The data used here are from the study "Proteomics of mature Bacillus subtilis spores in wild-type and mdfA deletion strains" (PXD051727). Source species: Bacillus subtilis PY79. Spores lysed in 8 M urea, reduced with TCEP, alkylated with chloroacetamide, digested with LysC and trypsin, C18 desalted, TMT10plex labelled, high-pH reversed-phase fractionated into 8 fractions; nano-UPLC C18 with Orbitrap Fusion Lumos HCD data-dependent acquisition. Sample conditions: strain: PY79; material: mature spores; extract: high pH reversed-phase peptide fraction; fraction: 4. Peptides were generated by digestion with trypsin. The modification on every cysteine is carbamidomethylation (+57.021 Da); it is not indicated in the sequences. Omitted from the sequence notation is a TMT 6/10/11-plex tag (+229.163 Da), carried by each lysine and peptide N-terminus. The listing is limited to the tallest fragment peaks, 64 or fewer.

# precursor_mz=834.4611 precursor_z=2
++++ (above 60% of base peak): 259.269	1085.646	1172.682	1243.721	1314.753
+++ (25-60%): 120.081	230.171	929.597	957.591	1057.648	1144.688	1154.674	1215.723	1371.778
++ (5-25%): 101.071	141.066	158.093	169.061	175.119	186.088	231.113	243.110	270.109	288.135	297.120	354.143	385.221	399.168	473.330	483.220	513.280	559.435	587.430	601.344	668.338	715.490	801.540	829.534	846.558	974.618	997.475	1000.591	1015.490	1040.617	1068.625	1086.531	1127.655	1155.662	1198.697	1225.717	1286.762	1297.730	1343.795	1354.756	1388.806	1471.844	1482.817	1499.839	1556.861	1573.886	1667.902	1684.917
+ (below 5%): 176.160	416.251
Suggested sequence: WHDPVTETPK
Confidence: fairly high, 90%
Other possibilities: none
Elemental formula: C71[13C]8H120N16[15N]2O21
Calculated mass: 1666.9085 Da
Explained intensity: 5%
Species: Bacillus subtilis
Neutral mass: 1666.908 Da
Peak identities: y2 at 473.330, y7 at 1000.591, b1 at 416.251, b3 at 668.338, whole tag at 230.171